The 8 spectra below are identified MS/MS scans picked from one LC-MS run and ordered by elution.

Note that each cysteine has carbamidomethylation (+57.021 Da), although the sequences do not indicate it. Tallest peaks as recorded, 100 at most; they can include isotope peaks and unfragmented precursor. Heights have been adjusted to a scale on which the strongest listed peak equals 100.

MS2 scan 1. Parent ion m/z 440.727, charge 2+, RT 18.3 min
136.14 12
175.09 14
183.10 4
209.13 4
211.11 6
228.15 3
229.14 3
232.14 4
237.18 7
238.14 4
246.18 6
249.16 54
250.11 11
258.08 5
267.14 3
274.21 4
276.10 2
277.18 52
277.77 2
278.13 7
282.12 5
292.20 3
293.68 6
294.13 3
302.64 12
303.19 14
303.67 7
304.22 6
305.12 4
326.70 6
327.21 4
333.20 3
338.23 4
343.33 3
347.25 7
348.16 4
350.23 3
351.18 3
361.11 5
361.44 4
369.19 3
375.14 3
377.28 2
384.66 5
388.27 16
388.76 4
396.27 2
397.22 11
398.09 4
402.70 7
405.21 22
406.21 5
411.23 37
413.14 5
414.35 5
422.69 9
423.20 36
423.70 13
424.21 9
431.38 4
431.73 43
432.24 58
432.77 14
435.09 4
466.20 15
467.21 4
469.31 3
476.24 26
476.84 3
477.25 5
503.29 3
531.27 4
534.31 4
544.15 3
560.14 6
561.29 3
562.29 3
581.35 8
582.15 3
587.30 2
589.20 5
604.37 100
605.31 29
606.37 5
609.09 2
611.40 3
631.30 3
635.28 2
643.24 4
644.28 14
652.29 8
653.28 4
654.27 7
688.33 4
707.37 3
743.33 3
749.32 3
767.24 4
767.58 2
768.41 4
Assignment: LYQETAR
Assignment confidence: 99%
Bond coverage: 5 of 6 | Protein's organism: Prymnesium parvum | Neutral mass: 879.439 Da
Assignments: 136.14 = immonium Y, 175.09 = y1, 228.15 = y2-H2O, 229.14 = y2-NH3, 246.18 = y2, 249.16 = a2, 277.18 = b2, 302.64 = y5^2, 347.25 = y3, 377.28 = a3, 388.27 = b3-NH3, 405.21 = b3, 406.21 = b3 iso1, 431.73 = parent-H2O^2, 476.24 = y4, 534.31 = b4, 587.30 = y5-NH3, 604.37 = y5, 605.31 = y5 iso1, 635.28 = b5, 688.33 = b6-H2O, 749.32 = y6-H2O

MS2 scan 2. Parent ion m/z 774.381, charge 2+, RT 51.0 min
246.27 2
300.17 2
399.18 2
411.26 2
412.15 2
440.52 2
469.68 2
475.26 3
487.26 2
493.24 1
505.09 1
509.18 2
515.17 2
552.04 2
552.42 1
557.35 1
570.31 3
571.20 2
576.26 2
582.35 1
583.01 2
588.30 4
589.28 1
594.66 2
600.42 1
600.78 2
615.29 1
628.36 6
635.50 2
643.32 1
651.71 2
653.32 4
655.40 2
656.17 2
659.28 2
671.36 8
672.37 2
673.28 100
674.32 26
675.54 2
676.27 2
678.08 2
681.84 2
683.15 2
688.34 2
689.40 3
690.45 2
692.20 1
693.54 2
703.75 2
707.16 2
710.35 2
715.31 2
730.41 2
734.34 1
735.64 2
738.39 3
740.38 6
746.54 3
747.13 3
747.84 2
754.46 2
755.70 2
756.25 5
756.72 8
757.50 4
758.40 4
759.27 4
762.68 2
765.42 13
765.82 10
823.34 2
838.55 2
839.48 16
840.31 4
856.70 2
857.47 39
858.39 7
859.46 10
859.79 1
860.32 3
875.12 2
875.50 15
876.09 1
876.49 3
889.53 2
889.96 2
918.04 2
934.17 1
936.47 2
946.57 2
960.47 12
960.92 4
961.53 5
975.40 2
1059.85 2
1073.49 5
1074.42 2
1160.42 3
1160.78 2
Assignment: ASSAASLTSVPTNDAR
Assignment confidence: 99%
Bond coverage: 3 of 15 | Protein's organism: Prymnesium parvum | Neutral mass: 1546.747 Da
Assignments: 570.31 = b7-H2O, 588.30 = b7, 589.28 = b7 iso1, 671.36 = b8-H2O, 672.37 = b8-H2O iso1, 673.28 = y6, 674.32 = y6 iso1, 689.40 = b8, 754.46 = y7-H2O, 758.40 = b9-H2O, 765.42 = parent-H2O^2, 857.47 = b10-H2O, 858.39 = b10-H2O iso1, 859.46 = y8, 875.50 = b10, 960.47 = y9

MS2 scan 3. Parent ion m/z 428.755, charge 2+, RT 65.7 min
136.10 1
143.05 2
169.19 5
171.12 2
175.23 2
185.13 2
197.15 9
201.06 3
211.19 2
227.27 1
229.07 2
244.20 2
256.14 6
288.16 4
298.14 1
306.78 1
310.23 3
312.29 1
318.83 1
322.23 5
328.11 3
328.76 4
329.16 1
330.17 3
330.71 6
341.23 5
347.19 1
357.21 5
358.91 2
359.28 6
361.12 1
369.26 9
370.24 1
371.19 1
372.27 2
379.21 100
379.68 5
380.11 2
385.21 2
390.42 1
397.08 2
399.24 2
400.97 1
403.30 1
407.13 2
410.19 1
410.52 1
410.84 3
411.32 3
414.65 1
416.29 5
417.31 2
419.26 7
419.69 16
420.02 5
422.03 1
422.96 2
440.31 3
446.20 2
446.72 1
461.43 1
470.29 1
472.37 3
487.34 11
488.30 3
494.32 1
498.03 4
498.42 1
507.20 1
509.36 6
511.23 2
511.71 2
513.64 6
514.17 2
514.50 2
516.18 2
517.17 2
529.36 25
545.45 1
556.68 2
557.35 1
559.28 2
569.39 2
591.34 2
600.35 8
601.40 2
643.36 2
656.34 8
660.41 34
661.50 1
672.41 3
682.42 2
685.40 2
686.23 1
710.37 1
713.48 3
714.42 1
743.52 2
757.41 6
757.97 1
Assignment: VPMGIALR
Assignment confidence: 99%
Bond coverage: 7 of 7 | Protein's organism: Prymnesium parvum | Neutral mass: 855.495 Da
Assignments: 169.19 = a2, 175.23 = y1, 197.15 = b2, 288.16 = y2, 310.23 = b3-H2O, 328.11 = b3, 341.23 = y3-H2O, 357.21 = a4, 359.28 = y3, 379.21 = y7^2, 419.69 = parent-H2O^2, 472.37 = y4, 529.36 = y5, 660.41 = y6, 661.50 = y6 iso1, 682.42 = b7, 757.41 = y7

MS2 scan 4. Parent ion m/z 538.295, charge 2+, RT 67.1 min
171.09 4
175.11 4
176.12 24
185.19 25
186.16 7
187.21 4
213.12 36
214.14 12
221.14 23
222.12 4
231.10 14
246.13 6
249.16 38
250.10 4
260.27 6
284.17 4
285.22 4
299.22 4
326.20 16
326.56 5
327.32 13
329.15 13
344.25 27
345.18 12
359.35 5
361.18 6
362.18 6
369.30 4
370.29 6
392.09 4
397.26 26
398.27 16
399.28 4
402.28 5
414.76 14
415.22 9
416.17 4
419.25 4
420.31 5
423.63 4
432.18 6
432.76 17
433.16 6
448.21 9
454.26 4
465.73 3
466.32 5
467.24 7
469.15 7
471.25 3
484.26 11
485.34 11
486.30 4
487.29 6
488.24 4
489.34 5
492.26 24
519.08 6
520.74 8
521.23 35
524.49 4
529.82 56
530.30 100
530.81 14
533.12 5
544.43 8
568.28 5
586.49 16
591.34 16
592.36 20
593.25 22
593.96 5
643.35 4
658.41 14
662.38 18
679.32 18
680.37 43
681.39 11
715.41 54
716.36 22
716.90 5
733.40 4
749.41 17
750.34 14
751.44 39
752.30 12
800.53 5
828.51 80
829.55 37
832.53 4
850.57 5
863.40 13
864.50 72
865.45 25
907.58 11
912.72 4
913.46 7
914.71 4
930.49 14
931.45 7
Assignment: VLLASGSSWR
Assignment confidence: 99%
Bond coverage: 7 of 9 | Protein's organism: Prymnesium parvum | Neutral mass: 1074.575 Da
Assignments: 175.11 = y1, 185.19 = a2, 213.12 = b2, 326.20 = b3, 361.18 = y2, 369.30 = a4, 397.26 = b4, 448.21 = y3, 466.32 = b5-H2O, 484.26 = b5, 592.36 = y5, 679.32 = y6, 715.41 = b8, 716.36 = b8 iso1, 733.40 = y7-NH3, 750.34 = y7, 863.40 = y8

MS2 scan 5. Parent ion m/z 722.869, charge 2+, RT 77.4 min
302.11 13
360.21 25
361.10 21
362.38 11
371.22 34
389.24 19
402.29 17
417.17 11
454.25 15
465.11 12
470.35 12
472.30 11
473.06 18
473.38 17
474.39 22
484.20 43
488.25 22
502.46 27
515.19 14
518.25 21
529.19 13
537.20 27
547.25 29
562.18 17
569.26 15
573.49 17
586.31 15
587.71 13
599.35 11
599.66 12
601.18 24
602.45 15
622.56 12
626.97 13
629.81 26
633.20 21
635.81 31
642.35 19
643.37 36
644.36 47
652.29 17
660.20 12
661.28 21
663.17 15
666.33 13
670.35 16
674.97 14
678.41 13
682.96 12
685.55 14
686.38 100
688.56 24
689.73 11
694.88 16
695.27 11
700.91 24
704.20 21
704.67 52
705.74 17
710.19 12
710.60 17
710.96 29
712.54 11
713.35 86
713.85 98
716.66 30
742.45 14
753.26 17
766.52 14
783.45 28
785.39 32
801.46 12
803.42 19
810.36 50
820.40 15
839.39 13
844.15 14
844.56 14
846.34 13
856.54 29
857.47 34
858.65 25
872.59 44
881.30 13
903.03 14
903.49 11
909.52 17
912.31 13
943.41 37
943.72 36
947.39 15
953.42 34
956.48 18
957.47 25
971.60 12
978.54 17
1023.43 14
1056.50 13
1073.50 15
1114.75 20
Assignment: (ac)-STASLASVSSSLHR
Assignment confidence: 99%
Bond coverage: 7 of 13 | Protein's organism: Prymnesium parvum | Neutral mass: 1443.723 Da
Assignments: 302.11 = b3, 371.22 = b4-H2O, 389.24 = b4, 474.39 = a5, 484.20 = b5-H2O, 502.46 = b5, 573.49 = b6, 599.35 = y5, 642.35 = b7-H2O, 686.38 = y6, 713.85 = parent-H2O^2, 785.39 = y7, 846.34 = b9, 872.59 = y8, 943.41 = y9, 1056.50 = y10

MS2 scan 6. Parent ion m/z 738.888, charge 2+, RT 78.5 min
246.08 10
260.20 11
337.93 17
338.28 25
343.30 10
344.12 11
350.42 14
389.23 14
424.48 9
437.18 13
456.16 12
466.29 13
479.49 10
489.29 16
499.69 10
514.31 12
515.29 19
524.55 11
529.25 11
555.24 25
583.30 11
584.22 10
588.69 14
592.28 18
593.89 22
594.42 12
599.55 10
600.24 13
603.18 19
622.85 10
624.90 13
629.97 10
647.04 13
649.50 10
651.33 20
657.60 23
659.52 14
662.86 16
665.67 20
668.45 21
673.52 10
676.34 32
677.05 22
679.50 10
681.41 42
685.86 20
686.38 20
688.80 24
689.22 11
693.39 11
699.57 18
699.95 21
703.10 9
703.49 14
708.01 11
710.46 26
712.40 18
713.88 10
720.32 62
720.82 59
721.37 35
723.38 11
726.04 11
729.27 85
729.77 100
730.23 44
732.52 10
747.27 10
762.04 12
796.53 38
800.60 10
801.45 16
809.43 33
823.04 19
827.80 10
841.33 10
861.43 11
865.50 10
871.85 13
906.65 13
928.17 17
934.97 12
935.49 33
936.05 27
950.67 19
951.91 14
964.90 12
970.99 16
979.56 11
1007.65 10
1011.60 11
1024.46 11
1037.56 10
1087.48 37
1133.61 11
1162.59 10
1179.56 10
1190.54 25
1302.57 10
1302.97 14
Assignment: ALLEQLQSQQYR
Assignment confidence: 99%
Bond coverage: 9 of 11 | Protein's organism: Prymnesium parvum | Neutral mass: 1475.761 Da
Assignments: 338.28 = y2, 466.29 = y3, 555.24 = b5, 594.42 = y4, 647.04 = y10^2, 668.45 = b6, 681.41 = y5, 703.49 = y11^2, 729.77 = parent-H2O^2, 796.53 = b7, 809.43 = y6, 865.50 = b8-H2O, 1011.60 = b9, 1162.59 = y9-NH3, 1179.56 = y9

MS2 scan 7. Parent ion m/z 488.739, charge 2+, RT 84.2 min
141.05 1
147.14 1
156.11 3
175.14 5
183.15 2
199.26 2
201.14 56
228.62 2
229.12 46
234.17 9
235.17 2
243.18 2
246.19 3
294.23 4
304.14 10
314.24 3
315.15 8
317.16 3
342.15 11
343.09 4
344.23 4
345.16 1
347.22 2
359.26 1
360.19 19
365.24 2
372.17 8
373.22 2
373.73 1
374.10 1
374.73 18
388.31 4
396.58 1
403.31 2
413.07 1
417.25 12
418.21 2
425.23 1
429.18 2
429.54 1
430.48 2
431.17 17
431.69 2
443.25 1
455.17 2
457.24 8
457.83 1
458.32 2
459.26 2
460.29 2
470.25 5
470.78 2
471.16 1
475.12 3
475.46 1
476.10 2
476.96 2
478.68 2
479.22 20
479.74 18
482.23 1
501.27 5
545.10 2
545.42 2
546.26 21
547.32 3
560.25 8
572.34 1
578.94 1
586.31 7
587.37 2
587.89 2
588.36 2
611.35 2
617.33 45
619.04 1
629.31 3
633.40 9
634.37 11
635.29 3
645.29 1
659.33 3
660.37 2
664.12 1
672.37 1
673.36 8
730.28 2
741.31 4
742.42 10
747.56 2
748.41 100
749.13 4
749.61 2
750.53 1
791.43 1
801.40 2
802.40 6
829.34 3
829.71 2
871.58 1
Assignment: DIMAELER
Assignment confidence: 99%
Bond coverage: 6 of 7 | Protein's organism: Prymnesium parvum | Neutral mass: 975.463 Da
Assignments: 175.14 = y1, 201.14 = a2, 229.12 = b2, 304.14 = y2, 342.15 = b3-H2O, 360.19 = b3, 374.73 = y6^2, 417.25 = y3, 418.21 = y3 iso1, 431.17 = b4, 479.74 = parent-H2O^2, 546.26 = y4, 547.32 = y4 iso1, 560.25 = b5, 617.33 = y5, 673.36 = b6, 730.28 = y6-H2O, 748.41 = y6, 802.40 = b7

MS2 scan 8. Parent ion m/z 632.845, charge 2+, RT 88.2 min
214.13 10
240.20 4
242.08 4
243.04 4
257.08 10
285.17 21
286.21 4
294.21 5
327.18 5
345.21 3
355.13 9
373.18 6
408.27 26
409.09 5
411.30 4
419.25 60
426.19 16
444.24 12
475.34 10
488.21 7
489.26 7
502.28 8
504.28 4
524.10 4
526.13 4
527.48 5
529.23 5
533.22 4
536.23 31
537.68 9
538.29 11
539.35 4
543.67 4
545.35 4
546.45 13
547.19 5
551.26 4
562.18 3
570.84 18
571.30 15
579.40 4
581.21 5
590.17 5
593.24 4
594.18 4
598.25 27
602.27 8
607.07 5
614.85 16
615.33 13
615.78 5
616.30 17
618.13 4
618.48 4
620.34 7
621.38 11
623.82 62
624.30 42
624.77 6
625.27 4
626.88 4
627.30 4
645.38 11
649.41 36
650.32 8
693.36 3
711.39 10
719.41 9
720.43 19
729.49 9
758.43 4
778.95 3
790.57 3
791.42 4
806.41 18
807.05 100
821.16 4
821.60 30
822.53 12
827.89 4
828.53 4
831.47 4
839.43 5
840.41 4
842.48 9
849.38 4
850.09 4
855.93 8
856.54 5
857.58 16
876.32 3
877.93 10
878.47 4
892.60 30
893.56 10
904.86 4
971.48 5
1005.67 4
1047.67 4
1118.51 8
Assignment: ATSIATALQNFK
Assignment confidence: 99%
Bond coverage: 9 of 11 | Protein's organism: Prymnesium parvum | Neutral mass: 1263.675 Da
Assignments: 242.08 = b3-H2O, 294.21 = y2, 345.21 = a4, 355.13 = b4-H2O, 373.18 = b4, 408.27 = y3, 409.09 = y3 iso1, 426.19 = b5-H2O, 444.24 = b5, 536.23 = y4, 545.35 = b6, 598.25 = b7-H2O, 616.30 = b7, 623.82 = parent-H2O^2, 649.41 = y5, 650.32 = y5 iso1, 711.39 = b8-H2O, 720.43 = y6, 729.49 = b8, 821.60 = y7, 822.53 = y7 iso1, 839.43 = b9-H2O, 857.58 = b9, 892.60 = y8, 893.56 = y8 iso1, 971.48 = b10, 1005.67 = y9, 1118.51 = b11

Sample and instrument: Origin (species): Prymnesium parvum. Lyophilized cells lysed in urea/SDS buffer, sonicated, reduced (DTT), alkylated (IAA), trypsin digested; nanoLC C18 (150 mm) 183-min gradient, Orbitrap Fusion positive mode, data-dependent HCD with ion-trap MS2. Protease used: trypsin. Instrument used: Orbitrap Fusion. Fragmentation used: CID. Fragment tolerance: 0.5 m/z.